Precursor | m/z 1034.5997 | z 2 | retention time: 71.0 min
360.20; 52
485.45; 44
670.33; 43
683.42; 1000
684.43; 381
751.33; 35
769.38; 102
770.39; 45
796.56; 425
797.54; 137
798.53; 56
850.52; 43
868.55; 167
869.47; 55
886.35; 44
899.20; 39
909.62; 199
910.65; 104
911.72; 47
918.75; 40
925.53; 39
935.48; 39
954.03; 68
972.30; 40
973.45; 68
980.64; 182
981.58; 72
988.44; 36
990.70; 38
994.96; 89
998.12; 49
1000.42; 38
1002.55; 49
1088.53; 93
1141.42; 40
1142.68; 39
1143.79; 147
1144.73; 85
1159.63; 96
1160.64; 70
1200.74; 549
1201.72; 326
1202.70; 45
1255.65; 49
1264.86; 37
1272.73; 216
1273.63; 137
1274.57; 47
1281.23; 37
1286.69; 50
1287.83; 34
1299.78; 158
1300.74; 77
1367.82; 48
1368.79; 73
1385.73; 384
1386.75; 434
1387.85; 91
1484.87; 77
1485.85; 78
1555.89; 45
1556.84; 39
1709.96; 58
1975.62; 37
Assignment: VVVSGAAGQVGYALLPLIAGGR
P(correct): 99%
Precursor error: +0.4 ppm | Share of listed intensity explained: 78% | Bonds covered: 11 of 21 | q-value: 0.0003 | Species: Trypanosoma cruzi | Observed mass: 2067.185 Da
Explained peaks: 360.20 is y4; 485.45 is a6; 683.42 is y7; 684.43 is y7 isotope; 751.33 is b9-H2O; 769.38 is b9; 770.39 is b9 isotope; 796.56 is y8; 797.54 is y8 isotope; 850.52 is b10-H2O; 868.55 is b10; 869.47 is b10 isotope; 909.62 is y9; 910.65 is y9 isotope; 925.53 is b11; 935.48 is y20++; 980.64 is y10; 981.58 is y10 isotope; 1088.53 is b12; 1142.68 is b13-NH3; 1143.79 is y11; 1144.73 is y11 isotope; 1159.63 is b13; 1160.64 is b13 isotope; 1200.74 is y12; 1201.72 is y12 isotope; 1255.65 is b14-NH3; 1272.73 is b14; 1273.63 is b14 isotope; 1299.78 is y13; 1300.74 is y13 isotope; 1367.82 is b15-H2O; 1368.79 is b15-NH3; 1385.73 is b15; 1484.87 is y15; 1485.85 is y15 isotope; 1555.89 is y16; 1556.84 is y16 isotope

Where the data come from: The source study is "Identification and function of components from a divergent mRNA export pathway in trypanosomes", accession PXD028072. This one is from Trypanosoma cruzi Dm28c. Recorded for this sample: strain: Dm28c; treatment: pull-down bait TcSub2. Digestion was done with trypsin. The peptides were measured on LTQ Orbitrap XL ETD. Low-resolution MS/MS; allow 0.5 m/z on fragment masses.